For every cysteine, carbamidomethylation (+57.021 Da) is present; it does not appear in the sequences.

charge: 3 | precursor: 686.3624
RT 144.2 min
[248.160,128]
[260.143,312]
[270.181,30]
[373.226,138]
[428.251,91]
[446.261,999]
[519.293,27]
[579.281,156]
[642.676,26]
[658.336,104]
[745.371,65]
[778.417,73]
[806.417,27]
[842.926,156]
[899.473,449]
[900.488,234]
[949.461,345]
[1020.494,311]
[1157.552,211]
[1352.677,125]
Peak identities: 248.16 [y2+], 446.26 [y4+], 658.34 [y6+], 745.37 [y7+], 949.46 [y9+], 1020.49 [y10+], 1157.55 [y11+], 579.28 [y11++], 778.42 [y15++], 842.93 [y16++], 899.47 [y17++], 260.14 [b2+], 373.23 [b3+], 519.29 [b9++], 806.42 [b15++], 428.25 [y4-H2O+]
Peptide call: MKLETLAIHAGFSPDPTTK (confidence 0.50) / MKLETLALHAGFSPDPTTK (confidence 0.50)
Precursor neutral mass: 2056.065 Da

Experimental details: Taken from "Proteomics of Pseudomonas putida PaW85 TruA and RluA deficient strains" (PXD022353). The sample material stems from Pseudomonas putida KT2440. Experimental condition: strain: PaW85 (KT2440 isogenic); material: whole cells; genotype: truA deletion; medium: M9 glucose + casamino acids; time: mid-log phase. Protein digestion was performed with trypsin. Instrument = LTQ Orbitrap XL.